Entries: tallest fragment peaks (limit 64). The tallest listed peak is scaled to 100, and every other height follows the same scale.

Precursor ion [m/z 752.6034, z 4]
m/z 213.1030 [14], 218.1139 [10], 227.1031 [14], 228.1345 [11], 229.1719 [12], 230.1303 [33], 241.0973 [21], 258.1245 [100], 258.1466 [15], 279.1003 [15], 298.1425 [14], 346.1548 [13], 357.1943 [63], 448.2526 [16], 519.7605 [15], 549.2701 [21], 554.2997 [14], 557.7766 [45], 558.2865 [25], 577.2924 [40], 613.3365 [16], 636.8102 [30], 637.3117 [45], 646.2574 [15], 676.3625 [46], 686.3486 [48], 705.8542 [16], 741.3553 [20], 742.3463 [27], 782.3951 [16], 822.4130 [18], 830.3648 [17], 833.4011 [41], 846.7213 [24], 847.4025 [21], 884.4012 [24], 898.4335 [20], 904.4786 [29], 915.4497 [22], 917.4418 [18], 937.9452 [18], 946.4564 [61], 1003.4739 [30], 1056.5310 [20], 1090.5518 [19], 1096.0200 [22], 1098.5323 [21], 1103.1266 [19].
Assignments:
* 227.1031 = PE internal
* 230.1303 = a2
* 258.1245 = b2
* 258.1466 = VGT internal
* 346.1548 = C[+57.0215]GK internal
* 357.1943 = b3
* 549.2701 = b10-H2O²⁺
* 557.7766 = y9²⁺
* 636.8102 = y11²⁺
* 637.3117 = y11²⁺ isotope
* 686.3486 = y12²⁺
* 833.4011 = y14²⁺
* 937.9452 = b17-H2O²⁺
* 946.4564 = y16²⁺
* 1003.4739 = y17²⁺
* 1096.0200 = y19²⁺
Top candidate: WAVLGEC[+57.0215]GKNPEYMVGTPEIP[+15.9949]GNC[+57.0215]RR picked at isotope +1
Est. probability: 50%
Other possibilities: WAVLGEC[+57.0215]GKNPEYMVGTP[+15.9949]EIPGNC[+57.0215]RR picked at isotope +1 (35%)

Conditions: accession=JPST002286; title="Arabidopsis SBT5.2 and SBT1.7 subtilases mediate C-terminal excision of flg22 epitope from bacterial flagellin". Sample conditions: organism: Arabidopsis thaliana; strain: Columbia; material: submerged culture medium; genotype: wild type; medium: B5 liquid medium with 1% sucrose; extract: Lys-C/trypsin digest. The digesting enzyme was trypsin. Spectra were recorded on Q Exactive using HCD fragmentation.